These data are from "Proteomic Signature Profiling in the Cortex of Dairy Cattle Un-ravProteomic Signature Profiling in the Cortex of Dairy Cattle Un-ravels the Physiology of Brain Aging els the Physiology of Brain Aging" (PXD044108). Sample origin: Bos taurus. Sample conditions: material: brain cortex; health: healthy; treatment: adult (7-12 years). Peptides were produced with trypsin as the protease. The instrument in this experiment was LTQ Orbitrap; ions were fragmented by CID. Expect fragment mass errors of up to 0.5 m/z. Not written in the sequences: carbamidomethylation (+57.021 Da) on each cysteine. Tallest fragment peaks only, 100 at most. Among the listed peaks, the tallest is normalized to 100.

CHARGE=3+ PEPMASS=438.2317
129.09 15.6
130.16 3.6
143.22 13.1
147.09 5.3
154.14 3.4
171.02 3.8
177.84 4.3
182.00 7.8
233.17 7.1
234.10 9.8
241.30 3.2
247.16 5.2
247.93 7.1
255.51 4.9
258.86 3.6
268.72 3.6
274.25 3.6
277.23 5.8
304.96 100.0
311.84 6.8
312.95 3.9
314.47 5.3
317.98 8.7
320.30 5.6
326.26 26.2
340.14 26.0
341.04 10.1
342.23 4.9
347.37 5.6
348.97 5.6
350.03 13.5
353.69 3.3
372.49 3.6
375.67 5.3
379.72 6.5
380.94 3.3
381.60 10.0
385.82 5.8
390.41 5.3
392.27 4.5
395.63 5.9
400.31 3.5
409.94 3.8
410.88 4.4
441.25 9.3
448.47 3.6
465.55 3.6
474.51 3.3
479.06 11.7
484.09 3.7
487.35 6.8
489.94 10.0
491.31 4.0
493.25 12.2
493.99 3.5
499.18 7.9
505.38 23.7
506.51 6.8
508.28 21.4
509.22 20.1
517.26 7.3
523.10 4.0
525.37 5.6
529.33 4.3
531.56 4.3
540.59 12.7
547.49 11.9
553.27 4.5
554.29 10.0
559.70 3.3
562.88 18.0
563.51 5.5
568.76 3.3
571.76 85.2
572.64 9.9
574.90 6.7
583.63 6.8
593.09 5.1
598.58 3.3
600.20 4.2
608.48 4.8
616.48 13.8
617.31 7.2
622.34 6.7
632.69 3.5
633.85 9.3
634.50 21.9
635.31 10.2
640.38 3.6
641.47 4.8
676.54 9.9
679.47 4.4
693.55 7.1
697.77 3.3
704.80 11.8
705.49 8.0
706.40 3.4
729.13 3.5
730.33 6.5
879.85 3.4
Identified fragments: 147.09 -> y1, 234.10 -> y2, 347.37 -> y3, 448.47 -> y4, 505.38 -> y5, 634.50 -> y6, 317.98 -> y6²⁺, 705.49 -> y7, 571.76 -> y11²⁺, 493.25 -> b5, 608.48 -> b6, 304.96 -> b6²⁺, 679.47 -> b7, 340.14 -> b7²⁺, 540.59 -> b11²⁺, 129.09 -> y1-H2O, 562.88 -> y11-H2O²⁺, 143.22 -> a2, 506.51 -> y5 iso1, 635.31 -> y6 iso1, 706.40 -> y7 iso1
Plausible peptides:
* GLKGHDAQ[+0.9840]GTLSK	almost certain, 99%
Modified residues: deamidation on Q8
Formula: C55H93N17O20
From protein: Myelin basic protein (MBP, P02687)
Protein positions: 139-151
Species: Bos taurus
Observed mass: 1311.673 Da